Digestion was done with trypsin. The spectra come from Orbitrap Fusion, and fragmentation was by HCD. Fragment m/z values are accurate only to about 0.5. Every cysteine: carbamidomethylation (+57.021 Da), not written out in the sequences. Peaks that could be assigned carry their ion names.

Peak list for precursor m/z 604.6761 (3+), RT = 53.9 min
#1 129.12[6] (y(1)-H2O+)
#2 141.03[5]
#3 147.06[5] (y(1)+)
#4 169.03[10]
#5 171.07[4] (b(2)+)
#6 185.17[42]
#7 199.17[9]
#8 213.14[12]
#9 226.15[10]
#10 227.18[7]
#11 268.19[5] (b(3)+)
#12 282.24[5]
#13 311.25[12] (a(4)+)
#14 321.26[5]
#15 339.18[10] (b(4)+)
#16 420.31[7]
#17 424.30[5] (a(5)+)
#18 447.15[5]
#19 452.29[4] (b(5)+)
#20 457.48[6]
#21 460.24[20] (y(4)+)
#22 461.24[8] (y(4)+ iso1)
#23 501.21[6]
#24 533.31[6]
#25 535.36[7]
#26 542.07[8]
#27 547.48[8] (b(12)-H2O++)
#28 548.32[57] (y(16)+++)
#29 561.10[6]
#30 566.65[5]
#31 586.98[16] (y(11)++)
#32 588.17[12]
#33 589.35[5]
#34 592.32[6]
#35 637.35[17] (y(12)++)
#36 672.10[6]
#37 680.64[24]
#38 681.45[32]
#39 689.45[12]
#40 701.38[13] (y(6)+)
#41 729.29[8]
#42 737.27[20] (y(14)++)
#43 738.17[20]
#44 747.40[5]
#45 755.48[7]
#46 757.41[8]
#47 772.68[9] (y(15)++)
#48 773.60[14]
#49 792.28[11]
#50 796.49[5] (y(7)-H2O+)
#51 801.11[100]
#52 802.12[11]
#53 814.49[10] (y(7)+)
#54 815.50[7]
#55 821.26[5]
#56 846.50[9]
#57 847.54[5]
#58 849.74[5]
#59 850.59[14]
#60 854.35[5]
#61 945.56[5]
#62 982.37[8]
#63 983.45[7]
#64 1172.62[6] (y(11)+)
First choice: LGPALSTGN(deam)SVILKPSEK
Assignment confidence: probable
Modifications: deamidation on N9; Chemical formula: C80H138N20O27; Calculated mass: 1811.0040 Da; Precursor mass error: +1.3 ppm; Matched intensity: 32%; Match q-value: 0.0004; Order not fixed by the main ion series: L1-G2, G8-V11, L13-K14, P15-E17